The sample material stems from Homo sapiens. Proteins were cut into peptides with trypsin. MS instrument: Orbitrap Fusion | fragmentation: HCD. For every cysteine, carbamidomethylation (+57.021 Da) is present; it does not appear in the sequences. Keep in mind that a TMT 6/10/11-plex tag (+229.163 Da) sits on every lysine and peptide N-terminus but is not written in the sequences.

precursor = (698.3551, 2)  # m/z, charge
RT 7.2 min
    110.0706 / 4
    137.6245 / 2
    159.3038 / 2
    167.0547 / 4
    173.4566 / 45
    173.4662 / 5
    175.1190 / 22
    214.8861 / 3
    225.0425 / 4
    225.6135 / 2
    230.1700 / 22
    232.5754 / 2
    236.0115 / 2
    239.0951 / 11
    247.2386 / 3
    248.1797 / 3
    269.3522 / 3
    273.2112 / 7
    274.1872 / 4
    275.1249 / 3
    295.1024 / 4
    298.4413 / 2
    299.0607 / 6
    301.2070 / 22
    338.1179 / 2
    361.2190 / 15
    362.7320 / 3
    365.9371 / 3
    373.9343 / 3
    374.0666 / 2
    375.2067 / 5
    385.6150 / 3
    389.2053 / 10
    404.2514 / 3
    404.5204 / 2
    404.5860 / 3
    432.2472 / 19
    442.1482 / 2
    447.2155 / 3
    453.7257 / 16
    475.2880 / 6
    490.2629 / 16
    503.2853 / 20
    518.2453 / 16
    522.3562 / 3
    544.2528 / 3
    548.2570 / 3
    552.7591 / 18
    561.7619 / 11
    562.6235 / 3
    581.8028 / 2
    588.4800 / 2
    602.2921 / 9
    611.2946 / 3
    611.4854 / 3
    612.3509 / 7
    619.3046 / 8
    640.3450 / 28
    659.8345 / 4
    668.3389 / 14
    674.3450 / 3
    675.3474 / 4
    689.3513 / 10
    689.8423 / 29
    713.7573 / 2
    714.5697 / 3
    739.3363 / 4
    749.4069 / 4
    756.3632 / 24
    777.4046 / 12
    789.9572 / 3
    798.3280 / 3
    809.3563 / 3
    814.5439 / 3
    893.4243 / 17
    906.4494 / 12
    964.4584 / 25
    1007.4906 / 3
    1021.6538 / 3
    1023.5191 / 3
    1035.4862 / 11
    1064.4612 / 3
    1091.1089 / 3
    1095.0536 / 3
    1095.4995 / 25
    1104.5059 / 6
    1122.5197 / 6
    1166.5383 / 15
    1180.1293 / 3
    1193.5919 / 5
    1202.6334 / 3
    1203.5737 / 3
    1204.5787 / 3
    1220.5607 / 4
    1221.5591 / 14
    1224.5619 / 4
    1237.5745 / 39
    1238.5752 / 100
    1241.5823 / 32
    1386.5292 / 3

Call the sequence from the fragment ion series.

Neutral precursor mass: 1394.696 Da, from m/z 698.3551 at charge 2+.

y fragments, read from the C-terminus, starting with one water and one proton (19.018):
y1 175.1190: +156.1012 = R
y2 274.1872: +99.0682 = V
y3 361.2190: +87.0318 = S
y4 490.2629: +129.0439 = E
y5 619.3046: +129.0417 = E
y6 756.3632: +137.0586 = H
y7 893.4243: +137.0611 = H
y8 964.4584: +71.0341 = A
y9 1095.4995: +131.0411 = M
From the final y ion to the whole peptide (MH+): 300.20 = A with the terminal +229.16

b ladder from the N-terminus, baseline proton = 1.007:
b1 301.2070: +300.1997 = A with the terminal +229.16
b2 432.2472: +131.0402 = M
b3 503.2853: +71.0381 = A
b4 640.3450: +137.0597 = H
b5 777.4046: +137.0596 = H
b6 906.4494: +129.0448 = E
b7 1035.4862: +129.0368 = E
b8 1122.5197: +87.0335 = S
Delta (MH+ - H2O - last b): 255.17 = a gap that could be R + V

The spectrum is assigned to AMAHHEESVR, calculated mass 1394.693 Da.

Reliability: 99%
Interpreted peaks:
110.0706  immonium H
175.1190  y1
230.1700  whole tag
273.2112  a1
274.1872  y2
275.1249  internal HH
301.2070  b1
361.2190  y3
389.2053  b5(2+)
404.2514  a2
432.2472  b2
447.2155  y7(2+)
453.7257  b6(2+)
475.2880  a3
490.2629  y4
503.2853  b3
518.2453  b7(2+)
548.2570  y9(2+)
552.7591  b8-H2O(2+)
561.7619  b8(2+)
602.2921  b9-H2O(2+)
611.2946  b9(2+)
612.3509  a4
619.3046  y5
640.3450  b4
689.3513  parent-H2O(2+)
689.8423  parent-NH3(2+)
739.3363  y6-NH3
749.4069  a5
756.3632  y6
777.4046  b5
893.4243  y7
906.4494  b6
964.4584  y8
1007.4906  a7
1035.4862  b7
1095.4995  y9
1104.5059  b8-H2O
1122.5197  b8
1203.5737  b9-H2O
1204.5787  b9-H2O isotope